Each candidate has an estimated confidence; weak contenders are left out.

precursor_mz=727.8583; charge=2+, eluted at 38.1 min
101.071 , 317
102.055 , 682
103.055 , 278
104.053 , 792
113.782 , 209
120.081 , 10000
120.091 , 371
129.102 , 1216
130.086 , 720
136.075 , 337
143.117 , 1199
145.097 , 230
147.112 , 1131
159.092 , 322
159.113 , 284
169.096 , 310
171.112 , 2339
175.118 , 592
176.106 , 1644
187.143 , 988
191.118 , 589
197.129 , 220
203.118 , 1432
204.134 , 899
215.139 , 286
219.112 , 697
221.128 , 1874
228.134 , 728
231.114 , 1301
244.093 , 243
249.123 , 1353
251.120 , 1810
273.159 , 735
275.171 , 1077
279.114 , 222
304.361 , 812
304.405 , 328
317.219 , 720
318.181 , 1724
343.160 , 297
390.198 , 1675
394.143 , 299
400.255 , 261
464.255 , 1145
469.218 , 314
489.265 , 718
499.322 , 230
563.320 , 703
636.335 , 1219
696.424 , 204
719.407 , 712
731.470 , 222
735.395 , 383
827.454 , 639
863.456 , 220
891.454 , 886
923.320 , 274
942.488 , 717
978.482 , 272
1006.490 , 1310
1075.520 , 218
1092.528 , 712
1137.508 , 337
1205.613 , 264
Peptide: VAFMDGN[+0.9840]GVVM[+15.9949]LGK
Estimated confidence: 0.95
PTMs: deamidation on N7 and oxidation on M11
Molecular formula: C63H103N15O20S2
Theoretical neutral mass: 1453.6945 Da
Intensity explained: 55%
Bond coverage: 10 of 13
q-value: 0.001
Fragment ions: M immonium (104.05); F immonium (120.08); y1-18 (129.10); y1-17 (130.09); a2 (143.12); y1 (147.11); b2 (171.11); internal AF-28 (191.12); y2 (204.13); internal AF (219.11); internal FM-28 (251.12); internal FM (279.11); y3 (317.22); b3 (318.18); internal FMD (394.14); y4-64 (400.26); y4 (464.26); y5-64 (499.32); y5 (563.32); y7 (719.41); y9 (891.45); y10-64 (942.49); y10 (1006.49); y11 (1137.51)

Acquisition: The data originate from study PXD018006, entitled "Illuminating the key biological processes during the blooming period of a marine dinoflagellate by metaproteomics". organism=Prorocentrum donghaiense. Experimental condition: material: cells (field phytoplankton); setting: coastal sea, dinoflagellate bloom area; extract: tryptic peptides, high-pH reversed-phase fraction. For digestion, trypsin was used. Which instrument and fragmentation? Q Exactive HF and HCD.